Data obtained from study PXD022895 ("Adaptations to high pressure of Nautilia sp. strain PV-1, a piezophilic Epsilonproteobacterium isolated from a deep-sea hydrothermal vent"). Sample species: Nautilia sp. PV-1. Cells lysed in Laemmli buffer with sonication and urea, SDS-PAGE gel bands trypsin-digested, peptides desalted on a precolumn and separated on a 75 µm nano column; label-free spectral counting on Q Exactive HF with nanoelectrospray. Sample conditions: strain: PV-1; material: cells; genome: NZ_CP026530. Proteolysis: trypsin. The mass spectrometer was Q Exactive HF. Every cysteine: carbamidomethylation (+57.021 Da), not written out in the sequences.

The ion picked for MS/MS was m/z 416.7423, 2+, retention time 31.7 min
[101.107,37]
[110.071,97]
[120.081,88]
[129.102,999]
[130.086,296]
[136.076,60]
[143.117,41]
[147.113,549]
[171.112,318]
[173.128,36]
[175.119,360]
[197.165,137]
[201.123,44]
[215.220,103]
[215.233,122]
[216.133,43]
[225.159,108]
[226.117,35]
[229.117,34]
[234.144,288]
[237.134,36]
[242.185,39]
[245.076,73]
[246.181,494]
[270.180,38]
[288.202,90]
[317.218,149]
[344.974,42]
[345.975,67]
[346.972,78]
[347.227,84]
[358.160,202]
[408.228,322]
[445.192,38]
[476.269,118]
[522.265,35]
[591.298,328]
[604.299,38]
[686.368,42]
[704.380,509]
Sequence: KLDELSK
Confidence: 80%
Alternative assignments: KIDELSK (prob. 20%)
Leucine and isoleucine cannot be told apart here.
Assigned peaks under the best match: 147.113 y1, 234.144 y2, 347.227 y3, 476.269 y4, 591.298 y5, 704.380 y6, 242.185 b2, 686.368 b6, 129.102 y1-H2O, 130.086 y1-NH3, 216.133 y2-H2O, 225.159 b2-NH3, 101.107 a1, 408.228 precursor-NH3++, 173.128 int. LS-CO, 201.123 int. LS, 229.117 int. LD, 245.076 int. DE, 358.160 int. LDE, 445.192 int. DELS